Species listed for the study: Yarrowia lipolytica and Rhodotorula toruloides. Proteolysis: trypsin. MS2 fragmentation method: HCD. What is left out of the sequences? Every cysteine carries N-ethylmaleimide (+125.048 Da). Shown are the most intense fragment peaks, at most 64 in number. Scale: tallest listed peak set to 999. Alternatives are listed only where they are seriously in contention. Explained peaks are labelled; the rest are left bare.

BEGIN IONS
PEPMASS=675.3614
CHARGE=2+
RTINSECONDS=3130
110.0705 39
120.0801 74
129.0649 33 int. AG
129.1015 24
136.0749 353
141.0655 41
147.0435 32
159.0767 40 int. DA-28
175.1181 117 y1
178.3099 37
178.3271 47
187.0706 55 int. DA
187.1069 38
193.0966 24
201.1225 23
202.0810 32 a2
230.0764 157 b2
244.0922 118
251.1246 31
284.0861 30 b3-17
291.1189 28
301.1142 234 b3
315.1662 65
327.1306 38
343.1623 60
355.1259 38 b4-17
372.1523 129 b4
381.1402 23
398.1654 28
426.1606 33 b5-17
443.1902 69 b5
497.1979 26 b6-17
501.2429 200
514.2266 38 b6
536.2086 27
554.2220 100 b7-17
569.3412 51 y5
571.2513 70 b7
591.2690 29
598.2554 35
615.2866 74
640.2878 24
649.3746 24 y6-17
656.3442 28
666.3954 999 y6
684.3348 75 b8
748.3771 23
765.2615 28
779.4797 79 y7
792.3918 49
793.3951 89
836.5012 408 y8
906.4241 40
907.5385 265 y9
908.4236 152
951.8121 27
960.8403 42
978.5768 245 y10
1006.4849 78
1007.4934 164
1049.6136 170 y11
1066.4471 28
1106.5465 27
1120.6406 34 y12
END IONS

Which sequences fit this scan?
#1 NDAAAAGLPPSPLR [very high]

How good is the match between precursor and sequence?
Taking 675.3622 as the calculated m/z, the error equals -1.2 ppm.

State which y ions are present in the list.
y1, y5, y6, y7, y8, y9, y10, y11 and y12.